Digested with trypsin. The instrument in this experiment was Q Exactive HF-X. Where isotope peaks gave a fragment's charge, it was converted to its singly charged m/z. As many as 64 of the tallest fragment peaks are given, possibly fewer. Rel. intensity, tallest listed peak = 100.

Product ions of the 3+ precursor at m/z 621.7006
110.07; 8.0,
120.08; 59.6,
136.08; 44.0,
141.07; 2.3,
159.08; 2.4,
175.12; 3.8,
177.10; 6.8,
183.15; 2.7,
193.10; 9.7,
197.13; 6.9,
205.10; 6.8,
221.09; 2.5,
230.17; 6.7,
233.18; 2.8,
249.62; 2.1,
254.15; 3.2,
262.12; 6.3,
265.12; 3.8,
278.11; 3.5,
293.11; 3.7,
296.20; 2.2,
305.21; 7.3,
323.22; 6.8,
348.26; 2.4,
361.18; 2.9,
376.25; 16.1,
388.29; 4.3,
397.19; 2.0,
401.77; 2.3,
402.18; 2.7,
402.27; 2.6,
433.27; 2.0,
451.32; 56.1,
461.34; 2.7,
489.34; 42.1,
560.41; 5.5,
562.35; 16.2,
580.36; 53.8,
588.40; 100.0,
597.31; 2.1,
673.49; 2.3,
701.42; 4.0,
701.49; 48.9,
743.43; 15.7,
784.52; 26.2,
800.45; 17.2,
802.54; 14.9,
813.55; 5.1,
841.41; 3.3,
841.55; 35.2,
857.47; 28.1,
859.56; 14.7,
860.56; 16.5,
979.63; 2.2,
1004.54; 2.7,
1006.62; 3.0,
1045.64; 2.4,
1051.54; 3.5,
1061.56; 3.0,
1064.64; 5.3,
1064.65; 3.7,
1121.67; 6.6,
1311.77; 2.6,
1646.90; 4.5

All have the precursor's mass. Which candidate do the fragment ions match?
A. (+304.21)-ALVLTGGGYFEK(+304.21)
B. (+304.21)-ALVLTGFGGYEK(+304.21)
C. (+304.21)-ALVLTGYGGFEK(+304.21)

Best fit: B

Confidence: 99%
Fragment assignments:
120.08  immonium F
136.08  immonium Y
141.07  internal-TG-18
159.08  internal-TG
177.10  internal-GF-28
193.10  internal-GY-28
205.10  internal-GF
221.09  internal-GY
262.12  internal-GFG
265.12  internal-YE-28
278.11  internal-GGY
293.11  internal-YE
305.21  tag ion
348.26  a(1)
376.25  b(1)
451.32  y(1)
461.34  a(2)
489.34  b(2)
560.41  a(3)
562.35  y(2)-18
580.36  y(2)
588.40  b(3)
673.49  a(4)
701.49  b(4)
743.43  y(3)
784.52  b(5)-18
800.45  y(4)
802.54  b(5)
841.55  b(6)-18
857.47  y(5)
859.56  b(6)
1004.54  y(6)
1006.62  b(7)
1045.64  b(8)-18
1061.56  y(7)